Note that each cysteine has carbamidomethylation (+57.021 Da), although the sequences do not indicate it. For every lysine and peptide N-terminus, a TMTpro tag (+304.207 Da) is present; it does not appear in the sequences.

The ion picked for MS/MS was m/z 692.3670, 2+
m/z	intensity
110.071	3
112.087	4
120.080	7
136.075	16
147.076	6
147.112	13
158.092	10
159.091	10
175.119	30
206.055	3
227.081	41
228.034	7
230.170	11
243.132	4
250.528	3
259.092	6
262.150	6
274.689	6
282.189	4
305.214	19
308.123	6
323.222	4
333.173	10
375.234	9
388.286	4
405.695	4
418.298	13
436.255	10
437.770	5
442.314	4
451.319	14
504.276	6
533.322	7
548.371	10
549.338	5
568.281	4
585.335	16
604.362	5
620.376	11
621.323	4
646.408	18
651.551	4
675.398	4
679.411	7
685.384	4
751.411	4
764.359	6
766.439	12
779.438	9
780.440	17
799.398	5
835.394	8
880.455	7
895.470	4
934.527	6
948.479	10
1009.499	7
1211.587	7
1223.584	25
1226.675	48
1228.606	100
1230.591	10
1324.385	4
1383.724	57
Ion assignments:
y1 +R	175.119
y2 +S	262.150
y3 +I	375.234
y4 +E	504.276
y6 +ME	764.359
y7 +A	835.394
y8 +I	948.479
b1 +M	436.255
b2 +I	549.338
b3 +A	620.376
b4 +M	751.411
b5 +E	880.455
b6 +E	1009.499
y1-NH3	158.092
precursor	1383.724
Imm-R-NH3	112.087
whole tag	305.214
Best match: MIAMEEISR
Match probability: 99%
Molecular formula: C52[13C]7H103N13[15N]2O18S2; Calculated mass: 1382.7222 Da; Mass error: -2.0 ppm; Explained intensity: 28%; Bonds covered: 8 of 8; Observed mass: 1382.719 Da

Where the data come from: Enzyme: trypsin. Instrument for these spectra: Orbitrap Exploris 480. Where isotope peaks gave a fragment's charge, it was converted to its singly charged m/z.